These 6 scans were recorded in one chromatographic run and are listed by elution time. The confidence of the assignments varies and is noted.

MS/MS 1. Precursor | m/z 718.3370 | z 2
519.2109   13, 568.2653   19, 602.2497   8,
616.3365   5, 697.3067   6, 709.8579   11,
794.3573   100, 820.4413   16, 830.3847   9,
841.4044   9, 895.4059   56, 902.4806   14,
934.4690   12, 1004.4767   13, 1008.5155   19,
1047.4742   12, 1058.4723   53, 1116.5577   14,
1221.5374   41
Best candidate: ENLPSTSGSSSVDR, probability 0.35
Neutral mass: 1434.659 Da
Interpreted peaks: [(794.3573, "y8"), (895.4059, "y9"), (1047.4742, "b11")]

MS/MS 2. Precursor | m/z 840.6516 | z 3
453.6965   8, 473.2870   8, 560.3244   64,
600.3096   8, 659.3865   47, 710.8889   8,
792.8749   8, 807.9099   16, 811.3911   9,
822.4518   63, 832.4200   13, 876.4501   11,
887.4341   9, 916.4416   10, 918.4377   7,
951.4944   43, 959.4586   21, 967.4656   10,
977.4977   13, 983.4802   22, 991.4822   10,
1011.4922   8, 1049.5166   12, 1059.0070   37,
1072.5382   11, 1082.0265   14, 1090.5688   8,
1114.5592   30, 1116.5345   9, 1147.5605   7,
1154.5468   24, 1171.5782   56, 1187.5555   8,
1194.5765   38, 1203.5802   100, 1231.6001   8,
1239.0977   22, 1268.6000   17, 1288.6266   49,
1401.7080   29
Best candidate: unidentified
Neutral mass: 2518.933 Da

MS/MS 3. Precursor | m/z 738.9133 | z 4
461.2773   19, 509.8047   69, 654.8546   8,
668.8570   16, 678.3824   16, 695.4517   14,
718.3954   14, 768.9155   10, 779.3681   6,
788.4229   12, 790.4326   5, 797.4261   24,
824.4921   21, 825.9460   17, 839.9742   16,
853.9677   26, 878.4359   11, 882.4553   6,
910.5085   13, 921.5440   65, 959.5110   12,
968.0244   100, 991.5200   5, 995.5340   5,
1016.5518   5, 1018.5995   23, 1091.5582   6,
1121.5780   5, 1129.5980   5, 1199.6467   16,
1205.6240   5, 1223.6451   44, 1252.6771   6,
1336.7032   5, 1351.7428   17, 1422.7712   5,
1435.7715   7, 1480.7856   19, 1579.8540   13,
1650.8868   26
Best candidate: NGIAVEKPIYNHVTGLLDPPELIQPPK, probability 0.90
Backbone bonds with an ion: 11 of 26 | Taxon: Arabidopsis thaliana | Neutral mass: 2951.624 Da
Interpreted peaks: [(461.2773, "y8++"), (509.8047, "y9++"), (668.8570, "b12++"), (678.3824, "internal PPELIQ"), (695.4517, "y6"), (718.3954, "b13++"), (768.9155, "b14++"), (788.4229, "b15-H2O++"), (797.4261, "b15++"), (824.4921, "y7"), (853.9677, "b16++"), (910.5085, "b17++"), (921.5440, "y8"), (959.5110, "b18-NH3++"), (968.0244, "b18++"), (1016.5518, "b19++"), (1018.5995, "y9"), (1129.5980, "b21++"), (1199.6467, "b11"), (1336.7032, "b12"), (1435.7715, "b13")]
Probable second peptide in the scan: LGEHNIDVLEGNEQFINAAK (3+, m/z 737.71): b7 779.3681, b8 878.4359, b9 991.5200, y10 1091.5582

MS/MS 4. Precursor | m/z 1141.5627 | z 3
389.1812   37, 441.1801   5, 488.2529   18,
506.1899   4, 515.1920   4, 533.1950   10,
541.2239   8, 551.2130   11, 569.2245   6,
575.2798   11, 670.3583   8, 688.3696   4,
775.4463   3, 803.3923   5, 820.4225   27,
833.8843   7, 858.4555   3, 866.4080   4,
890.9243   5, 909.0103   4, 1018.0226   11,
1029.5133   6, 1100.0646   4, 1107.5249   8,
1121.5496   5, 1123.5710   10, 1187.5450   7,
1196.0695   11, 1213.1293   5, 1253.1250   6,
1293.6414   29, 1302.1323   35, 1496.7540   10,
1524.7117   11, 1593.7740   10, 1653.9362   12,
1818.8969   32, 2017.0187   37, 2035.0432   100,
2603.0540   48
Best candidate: not identified
Neutral mass: 3421.666 Da

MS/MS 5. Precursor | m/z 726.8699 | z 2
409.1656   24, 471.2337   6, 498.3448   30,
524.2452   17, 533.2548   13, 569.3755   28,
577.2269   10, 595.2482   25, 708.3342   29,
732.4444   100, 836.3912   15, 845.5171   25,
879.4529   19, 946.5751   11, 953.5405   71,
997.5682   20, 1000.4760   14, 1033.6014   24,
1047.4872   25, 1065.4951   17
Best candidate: unassigned
Neutral mass: 1451.725 Da

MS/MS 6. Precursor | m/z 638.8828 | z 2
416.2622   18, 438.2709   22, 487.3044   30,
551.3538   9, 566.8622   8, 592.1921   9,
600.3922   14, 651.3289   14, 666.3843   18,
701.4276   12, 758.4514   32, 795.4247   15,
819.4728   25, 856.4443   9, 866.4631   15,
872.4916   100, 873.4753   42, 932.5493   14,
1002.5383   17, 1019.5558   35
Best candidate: unknown
Neutral mass: 1275.751 Da

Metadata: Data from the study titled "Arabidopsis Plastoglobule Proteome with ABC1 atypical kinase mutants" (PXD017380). Derived from Arabidopsis thaliana. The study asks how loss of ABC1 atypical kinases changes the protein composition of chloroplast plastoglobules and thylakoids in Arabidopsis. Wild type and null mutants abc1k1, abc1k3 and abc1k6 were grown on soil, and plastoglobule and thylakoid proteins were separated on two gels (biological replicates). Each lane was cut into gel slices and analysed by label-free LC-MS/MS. Sample details: strain: Col-0; time: 2.5 weeks growth; medium: soil, 16 hour photoperiod. Proteolysis was carried out with trypsin. Measurements were performed with Q Exactive as the instrument.